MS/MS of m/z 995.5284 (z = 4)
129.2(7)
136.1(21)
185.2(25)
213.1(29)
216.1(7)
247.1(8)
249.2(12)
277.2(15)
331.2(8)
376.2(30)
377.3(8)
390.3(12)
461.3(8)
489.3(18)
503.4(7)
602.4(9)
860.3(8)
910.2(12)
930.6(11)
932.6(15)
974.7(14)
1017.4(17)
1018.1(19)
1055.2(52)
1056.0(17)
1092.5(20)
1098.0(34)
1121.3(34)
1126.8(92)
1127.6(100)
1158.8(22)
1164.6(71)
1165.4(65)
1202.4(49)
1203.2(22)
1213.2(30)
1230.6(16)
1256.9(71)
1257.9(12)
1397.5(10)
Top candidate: VLYLLSQLQQSQMTEKQLEESVSEKEQQLLSTLK, fairly confident, 90%
PTMs: none | Calculated mass: 3978.0871 Da | Precursor mass error: -0.7 ppm | Matched intensity: 49% | Bond coverage: 8 of 33 | Order not fixed by the main ion series: V1-L2, L8-Q9, S11-K34
Annotated peaks: 1397.5 (y24^2), 974.7 (y25^3), 1055.2 (y27^3), 1098.0 (y28^3), 1126.8 (y29^3), 1164.6 (y30^3), 1202.4 (y31^3), 213.1 (b2), 376.2 (b3), 489.3 (b4), 602.4 (b5), 129.2 (y1-H2O), 185.2 (a2), 461.3 (a4), 930.6 (y8 or b8), 1017.4 (y26^3 or b26^3), 136.1 (imm(Y)), 377.3 (b3 M+1)

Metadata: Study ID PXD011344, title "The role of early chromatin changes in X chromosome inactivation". Taxon: Mus musculus. Conditions of this sample: strain: TX1072 female embryonic stem cell line or derived clone; material: embryonic stem cell nuclear extract; extract: anti-FLAG immunoprecipitation, on-bead digest. Cleaved with trypsin. Note that the data were acquired on Orbitrap Fusion with HCD fragmentation. MS2 resolution: low (0.5 m/z tolerance).